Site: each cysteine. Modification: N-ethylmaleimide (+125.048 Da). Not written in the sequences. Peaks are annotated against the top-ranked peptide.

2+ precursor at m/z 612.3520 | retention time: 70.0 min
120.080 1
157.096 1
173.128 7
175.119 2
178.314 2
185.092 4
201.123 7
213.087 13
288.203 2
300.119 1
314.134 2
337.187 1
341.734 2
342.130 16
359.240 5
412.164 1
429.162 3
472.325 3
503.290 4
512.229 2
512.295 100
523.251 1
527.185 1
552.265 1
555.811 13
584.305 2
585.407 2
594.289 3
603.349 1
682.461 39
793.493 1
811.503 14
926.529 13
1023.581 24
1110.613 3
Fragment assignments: 512.295 [y_9^2+], 682.461 [y_6], 1023.581 [y_9], 342.130 [internal PDE], 811.503 [y_7], 926.529 [y_8], 555.811 [y_10^2+], 213.087 [internal PD], 201.123 [b_2], 173.128 [a_2], 359.240 [y_3], 503.290 [y_9-H2O^2+], 185.092 [internal SP], 1110.613 [y_10], 472.325 [y_4], 429.162 [internal SPDE], 585.407 [y_5], 175.119 [y_1], 341.734 [y_6^2+], 288.203 [y_2], 603.349 [precursor-H2O^2+], 300.119 [internal SPD], 157.096 [internal SP-CO], 793.493 [y_7-H2O], 552.265 [internal PDEPL]
Candidate sequences: {"ISPDEPLLALR": "99%"}
PTMs: none
Formula: C55H94N14O17
Monoisotopic mass: 1222.6921 Da
Precursor mass error: -2.2 ppm
Explained intensity: 95%

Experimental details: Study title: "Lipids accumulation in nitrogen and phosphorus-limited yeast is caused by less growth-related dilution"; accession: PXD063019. The study covers Yarrowia lipolytica and Rhodotorula toruloides. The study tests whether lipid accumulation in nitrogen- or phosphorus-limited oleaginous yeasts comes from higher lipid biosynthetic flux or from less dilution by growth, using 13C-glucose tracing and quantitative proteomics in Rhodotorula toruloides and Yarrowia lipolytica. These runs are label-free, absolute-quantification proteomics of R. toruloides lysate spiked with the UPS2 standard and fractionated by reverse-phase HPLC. Sample conditions: strain: IFO0880; material: cells; method: label-free data-dependent acquisition, Orbitrap Fusion Lumos. The proteins were cleaved with trypsin. Fragmentation was done with HCD.